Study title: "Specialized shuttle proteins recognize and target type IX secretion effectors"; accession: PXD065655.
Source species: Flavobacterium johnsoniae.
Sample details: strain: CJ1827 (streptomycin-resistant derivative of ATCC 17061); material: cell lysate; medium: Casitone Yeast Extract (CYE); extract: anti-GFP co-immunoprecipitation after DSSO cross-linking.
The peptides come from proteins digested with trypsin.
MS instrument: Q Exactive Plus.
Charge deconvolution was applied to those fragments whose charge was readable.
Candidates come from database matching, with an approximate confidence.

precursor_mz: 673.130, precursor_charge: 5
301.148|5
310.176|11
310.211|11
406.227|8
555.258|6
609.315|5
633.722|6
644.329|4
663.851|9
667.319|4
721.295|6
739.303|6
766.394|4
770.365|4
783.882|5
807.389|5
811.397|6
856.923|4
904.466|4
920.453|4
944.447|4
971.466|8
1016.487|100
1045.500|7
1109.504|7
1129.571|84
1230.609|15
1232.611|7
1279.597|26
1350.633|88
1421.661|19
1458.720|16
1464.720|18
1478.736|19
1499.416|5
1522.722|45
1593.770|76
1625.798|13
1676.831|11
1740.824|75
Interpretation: DPNEKRDHM(ox)VLLEFVTAAGITHGM(ox)DELYK
Estimated confidence: 90%
Modifications: oxidation on M9 and oxidation on M24; Elemental formula: C146H229N39O48S2; Monoisotopic mass: 3360.6119 Da; Protein match: Green fluorescent protein (GFP, P42212); Position in protein: 210-238; Organism: Aequorea victoria; Measured neutral mass: 3360.614 Da; Residues the ladder does not order: D1-L12, G19-I20, T21-M24, D25-L27, Y28-K29
Ion assignments:
301.148|5 [TAAG internal]
310.176|11 [y2]
310.211|11 [unassigned]
406.227|8 [y3-NH3]
555.258|6 [y9++]
609.315|5 [unassigned]
633.722|6 [unassigned]
644.329|4 [unassigned]
663.851|9 [unassigned]
667.319|4 [y5]
721.295|6 [unassigned]
739.303|6 [unassigned]
766.394|4 [unassigned]
770.365|4 [unassigned]
783.882|5 [unassigned]
807.389|5 [y7-CH4SO]
811.397|6 [y15++]
856.923|4 [unassigned]
904.466|4 [unassigned]
920.453|4 [b15++]
944.447|4 [y8-CH4SO]
971.466|8 [unassigned]
1016.487|100 [unassigned]
1045.500|7 [y9-CH4SO]
1109.504|7 [y9]
1129.571|84 [unassigned]
1230.609|15 [unassigned]
1232.611|7 [unassigned]
1279.597|26 [y11]
1350.633|88 [y12]
1421.661|19 [y13]
1458.720|16 [y14-CH4SO]
1464.720|18 [b12]
1478.736|19 [unassigned]
1499.416|5 [unassigned]
1522.722|45 [y14]
1593.770|76 [b13]
1625.798|13 [unassigned]
1676.831|11 [b14-CH4SO]
1740.824|75 [b14]